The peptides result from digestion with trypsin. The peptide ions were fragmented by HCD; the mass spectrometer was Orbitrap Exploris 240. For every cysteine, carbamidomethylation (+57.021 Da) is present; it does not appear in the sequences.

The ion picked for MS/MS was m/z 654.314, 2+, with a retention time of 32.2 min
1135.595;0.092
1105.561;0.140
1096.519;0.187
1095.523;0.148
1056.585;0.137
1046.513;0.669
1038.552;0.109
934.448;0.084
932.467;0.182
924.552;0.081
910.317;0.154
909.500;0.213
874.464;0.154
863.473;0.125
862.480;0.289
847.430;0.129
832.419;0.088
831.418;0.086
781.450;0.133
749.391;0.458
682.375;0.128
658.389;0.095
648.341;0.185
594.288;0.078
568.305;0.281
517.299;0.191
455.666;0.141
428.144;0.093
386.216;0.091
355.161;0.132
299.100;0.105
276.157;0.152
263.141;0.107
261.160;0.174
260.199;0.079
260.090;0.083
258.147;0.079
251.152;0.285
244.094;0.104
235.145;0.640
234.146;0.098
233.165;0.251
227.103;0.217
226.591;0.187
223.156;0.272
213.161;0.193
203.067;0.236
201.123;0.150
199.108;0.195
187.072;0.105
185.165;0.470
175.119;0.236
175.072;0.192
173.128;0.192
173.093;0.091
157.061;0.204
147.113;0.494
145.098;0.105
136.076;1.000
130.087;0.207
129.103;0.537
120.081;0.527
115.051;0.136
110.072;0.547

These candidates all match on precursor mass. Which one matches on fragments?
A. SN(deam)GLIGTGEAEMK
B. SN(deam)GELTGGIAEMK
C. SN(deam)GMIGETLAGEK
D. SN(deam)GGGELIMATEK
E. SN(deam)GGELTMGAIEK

Candidate E. Matched fragment ions of the b and y series: 4 for A, 5 for B, 6 for C, 5 for D and 9 for E.

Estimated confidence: very strong, 98%
Peak identities:
129.103,y1-H2O
147.113,y1
749.391,y7
862.480,y8
203.067,b2
130.087,y1-NH3
175.072,a2
517.299,y5
648.341,y6
276.157,y2
1105.561,y11
299.100,b4-H2O
244.094,internal-GGE
428.144,b5-H2O
260.090,b3
258.147,y2-H2O